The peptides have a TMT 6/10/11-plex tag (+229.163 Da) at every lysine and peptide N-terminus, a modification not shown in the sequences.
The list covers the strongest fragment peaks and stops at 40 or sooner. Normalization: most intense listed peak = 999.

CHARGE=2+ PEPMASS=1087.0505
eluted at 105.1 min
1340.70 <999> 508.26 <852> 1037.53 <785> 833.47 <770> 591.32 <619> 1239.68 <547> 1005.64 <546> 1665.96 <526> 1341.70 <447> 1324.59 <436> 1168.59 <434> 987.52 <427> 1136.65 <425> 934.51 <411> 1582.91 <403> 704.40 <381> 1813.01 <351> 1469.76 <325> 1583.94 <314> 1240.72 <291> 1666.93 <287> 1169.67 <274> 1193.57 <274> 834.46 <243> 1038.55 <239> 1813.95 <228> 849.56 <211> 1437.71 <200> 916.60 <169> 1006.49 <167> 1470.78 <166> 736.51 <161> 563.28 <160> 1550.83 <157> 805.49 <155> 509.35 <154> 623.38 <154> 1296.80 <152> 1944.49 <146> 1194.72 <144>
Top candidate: MTELETAMGMIIDVFSR
Confidence in the match: 0.99
Elemental formula: C91[13C]4H158N21[15N]O29S3
Calculated monoisotopic mass: 2172.0832 Da
Bonds covered: 12 of 16
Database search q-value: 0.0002
From protein: Protein S100-P (S100P, P25815)
Taxon: Homo sapiens
Stretches of unproven order: T2-E3, V14-R17
Peak identities: 508.26: y(4), 623.38: y(5), 736.51: y(6), 849.56: y(7), 1037.53: y(9), 1168.59: y(10), 1239.68: y(11), 1340.70: y(12), 1469.76: y(13), 1582.91: y(14), 1813.01: y(16), 591.32: b(3), 704.40: b(4), 833.47: b(5), 934.51: b(6), 1005.64: b(7), 1136.65: b(8), 1193.57: b(9), 1324.59: b(10), 1437.71: b(11), 1550.83: b(12), 1665.96: b(13), 916.60: b(6)-H2O, 987.52: b(7)-H2O, 563.28: a(3), 805.49: a(5), 509.35: y(4)+i, 834.46: b(5)+i, 1006.49: b(7)+i, 1038.55: y(9)+i, 1169.67: y(10)+i, 1194.72: b(9)+i, 1240.72: y(11)+i, 1341.70: y(12)+i, 1470.78: y(13)+i, 1583.94: y(14)+i, 1666.93: b(13)+i, 1813.95: y(16)+i

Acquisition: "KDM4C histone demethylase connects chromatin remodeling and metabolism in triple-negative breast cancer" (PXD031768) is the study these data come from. Taxonomy: Homo sapiens. Sample details: extract: KDM4C chromatin immunoprecipitation (RIME). Digest: trypsin. Instrument = LTQ Orbitrap Velos; fragmentation = CID. Expect fragment mass errors of up to 0.5 m/z.